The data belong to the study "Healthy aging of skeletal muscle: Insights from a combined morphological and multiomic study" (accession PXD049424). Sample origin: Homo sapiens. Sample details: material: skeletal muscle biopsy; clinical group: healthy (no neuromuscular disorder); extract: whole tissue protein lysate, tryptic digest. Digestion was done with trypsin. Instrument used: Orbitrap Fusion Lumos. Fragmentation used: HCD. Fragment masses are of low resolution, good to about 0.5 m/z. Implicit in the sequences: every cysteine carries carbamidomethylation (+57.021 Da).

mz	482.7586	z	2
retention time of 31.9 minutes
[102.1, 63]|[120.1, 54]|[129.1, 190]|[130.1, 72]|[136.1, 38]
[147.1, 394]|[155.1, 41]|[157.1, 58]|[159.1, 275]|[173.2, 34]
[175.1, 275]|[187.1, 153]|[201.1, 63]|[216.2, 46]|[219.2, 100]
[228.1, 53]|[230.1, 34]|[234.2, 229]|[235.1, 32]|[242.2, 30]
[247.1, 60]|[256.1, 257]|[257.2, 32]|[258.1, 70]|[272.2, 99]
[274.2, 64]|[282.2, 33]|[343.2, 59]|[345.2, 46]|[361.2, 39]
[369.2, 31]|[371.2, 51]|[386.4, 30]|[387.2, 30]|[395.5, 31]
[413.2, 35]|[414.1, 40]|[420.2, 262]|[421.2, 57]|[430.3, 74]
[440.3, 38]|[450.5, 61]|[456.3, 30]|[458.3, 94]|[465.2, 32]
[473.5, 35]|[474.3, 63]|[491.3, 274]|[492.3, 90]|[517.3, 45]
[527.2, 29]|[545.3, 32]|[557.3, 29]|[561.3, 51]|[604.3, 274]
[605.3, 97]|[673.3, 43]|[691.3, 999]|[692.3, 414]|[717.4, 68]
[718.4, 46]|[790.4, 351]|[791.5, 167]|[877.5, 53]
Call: SSVSLAWSK, 0.99
Modified residues: none | Calculated monoisotopic mass: 963.5025 Da | Error: +0.1 ppm | Share of listed intensity explained: 72% | Cleavages seen: 7 of 8 | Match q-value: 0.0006 | Protein: Titin (TTN, Q8WZ42) | Taxon: Homo sapiens | Order not fixed by the main ion series: S8-K9
Peaks accounted for: 691.3 -> y6 | 692.3 -> y6 iso1 | 147.1 -> y1 or a2 | 790.4 -> y7 | 175.1 -> b2 | 159.1 -> W immonium | 491.3 -> y4 | 604.3 -> y5 | 420.2 -> y3 | 256.1 -> b3-H2O | 234.2 -> y2 | 129.1 -> y1-H2O | 791.5 -> y7 iso1 | 605.3 -> y5 iso1 | 492.3 -> y4 iso1 | 274.2 -> b3 | 343.2 -> b4-H2O | 157.1 -> b2-H2O | 421.2 -> y3 iso1 | 877.5 -> y8 | 216.2 -> y2-H2O | 517.3 -> a6 | 673.3 -> y6-H2O | 361.2 -> b4 | 545.3 -> b6 | 456.3 -> b5-H2O | 527.2 -> b6-H2O